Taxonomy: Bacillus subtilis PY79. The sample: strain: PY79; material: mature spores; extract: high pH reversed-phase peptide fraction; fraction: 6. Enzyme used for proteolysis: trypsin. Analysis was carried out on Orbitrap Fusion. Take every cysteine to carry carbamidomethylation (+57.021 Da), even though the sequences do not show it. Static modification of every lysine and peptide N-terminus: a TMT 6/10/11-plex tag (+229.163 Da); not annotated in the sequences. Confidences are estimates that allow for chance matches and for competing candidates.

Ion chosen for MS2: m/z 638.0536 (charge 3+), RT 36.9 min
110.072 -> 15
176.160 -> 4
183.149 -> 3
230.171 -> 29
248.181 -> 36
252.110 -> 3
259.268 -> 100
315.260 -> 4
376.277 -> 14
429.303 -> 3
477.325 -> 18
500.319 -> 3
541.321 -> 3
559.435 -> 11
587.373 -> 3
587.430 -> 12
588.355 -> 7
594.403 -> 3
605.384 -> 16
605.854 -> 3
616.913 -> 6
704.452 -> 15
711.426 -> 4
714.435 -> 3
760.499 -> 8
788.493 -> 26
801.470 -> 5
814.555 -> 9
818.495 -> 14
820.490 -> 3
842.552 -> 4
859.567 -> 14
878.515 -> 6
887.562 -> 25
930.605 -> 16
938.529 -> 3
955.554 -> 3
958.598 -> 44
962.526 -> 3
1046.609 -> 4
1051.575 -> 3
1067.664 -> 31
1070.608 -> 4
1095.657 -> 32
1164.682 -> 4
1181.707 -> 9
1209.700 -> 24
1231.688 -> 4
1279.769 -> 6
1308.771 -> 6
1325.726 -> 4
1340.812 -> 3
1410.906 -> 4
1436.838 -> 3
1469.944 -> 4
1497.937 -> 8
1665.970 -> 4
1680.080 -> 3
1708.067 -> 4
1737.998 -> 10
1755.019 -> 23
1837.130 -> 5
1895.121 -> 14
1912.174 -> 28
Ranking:
1. KPGTPNKSPIEG	fairly high
Theoretical neutral mass: 1911.1398 Da
Explained intensity: 14%
From protein: Ribosomal RNA small subunit methyltransferase G (rsmG, P25813)
Protein positions: 228-239
Taxon: Bacillus subtilis
Observed mass: 1911.139 Da
Peak identities: y8 (1070.608), y11 (1325.726), b1 (587.430), b4 (842.552), b7 (1410.906), b8 (1497.937), b10 (1708.067), b11 (1837.130), a1 (559.435), a4 (814.555), a8 (1469.944), a10 (1680.080), cleaved tag (230.171)